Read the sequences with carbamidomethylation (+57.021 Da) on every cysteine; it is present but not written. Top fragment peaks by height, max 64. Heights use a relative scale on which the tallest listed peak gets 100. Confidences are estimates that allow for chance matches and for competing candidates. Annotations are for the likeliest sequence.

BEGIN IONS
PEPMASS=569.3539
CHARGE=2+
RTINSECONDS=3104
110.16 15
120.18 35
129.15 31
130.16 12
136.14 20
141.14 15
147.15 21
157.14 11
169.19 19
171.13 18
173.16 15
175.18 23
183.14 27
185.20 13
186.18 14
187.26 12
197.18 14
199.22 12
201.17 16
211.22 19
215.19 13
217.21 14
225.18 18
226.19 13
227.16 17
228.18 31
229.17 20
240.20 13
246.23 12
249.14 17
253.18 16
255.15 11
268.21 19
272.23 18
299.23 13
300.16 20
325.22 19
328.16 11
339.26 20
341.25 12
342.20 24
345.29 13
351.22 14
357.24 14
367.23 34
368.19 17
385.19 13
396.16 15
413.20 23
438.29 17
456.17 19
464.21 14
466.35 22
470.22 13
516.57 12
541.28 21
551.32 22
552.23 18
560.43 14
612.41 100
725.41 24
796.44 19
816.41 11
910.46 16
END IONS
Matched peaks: y1-H2O (129.15); y1 (147.15); b2 (228.18); y2 (246.23); b3-NH3 (325.22); b3 (342.20); y3 (345.29); a4 (385.19); b4-NH3 (396.16); b4 (413.20); precursor-H2O^2 (560.43); y6 (612.41); y7 (725.41); y8 (796.44); y9 (910.46)
Hits:
1. LNNAIPGIVVK	99%
Modified residues: none
Error: +1.3 ppm
Bonds covered: 7 of 10
Observed mass: 1136.693 Da

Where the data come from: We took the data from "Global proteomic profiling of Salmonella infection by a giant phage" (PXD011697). Taxonomy: Salmonella phage SPN3US. Recorded for this sample: material: cells; medium: M9CA medium with glucose. Proteins were digested with trypsin. Mass spectrometer used: Orbitrap Fusion Lumos. The fragment scans are low resolution (about ±0.5 m/z).